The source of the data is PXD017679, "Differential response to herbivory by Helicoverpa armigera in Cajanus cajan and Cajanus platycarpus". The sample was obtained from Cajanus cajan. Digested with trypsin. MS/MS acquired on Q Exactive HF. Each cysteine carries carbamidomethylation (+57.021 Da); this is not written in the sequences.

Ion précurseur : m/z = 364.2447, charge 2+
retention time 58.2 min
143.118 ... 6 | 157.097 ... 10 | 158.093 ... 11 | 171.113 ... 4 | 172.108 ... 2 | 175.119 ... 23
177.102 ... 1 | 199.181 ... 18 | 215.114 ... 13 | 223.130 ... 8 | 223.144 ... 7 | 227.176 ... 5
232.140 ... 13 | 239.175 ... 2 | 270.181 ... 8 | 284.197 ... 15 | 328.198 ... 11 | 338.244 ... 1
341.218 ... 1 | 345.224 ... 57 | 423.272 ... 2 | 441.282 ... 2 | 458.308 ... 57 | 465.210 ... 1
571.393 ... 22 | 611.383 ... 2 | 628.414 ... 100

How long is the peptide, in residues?
Peptide length = 7 residues.

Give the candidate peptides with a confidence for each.
VGLLLGR
Match confidence: 0.99

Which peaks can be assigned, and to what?
175.12	y1
232.14	y2
345.22	y3
458.31	y4
571.39	y5
628.41	y6
157.10	b2
270.18	b3
158.09	y1-NH3
215.11	y2-NH3
328.20	y3-NH3
441.28	y4-NH3
611.38	y6-NH3
143.12	GL-CO internal
171.11	GL internal
199.18	LL-CO internal
227.18	LL internal
284.20	GLL internal

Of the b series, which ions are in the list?
b2 and b3.

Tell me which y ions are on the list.
y1, y2, y3, y4, y5 and y6.

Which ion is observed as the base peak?
The m/z 628.414 peak is y6, meaning the last 6 residues (GLLLGR), charge 1+.

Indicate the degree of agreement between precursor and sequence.
Referenced to the computed m/z of 364.2449, the error is -0.5 ppm.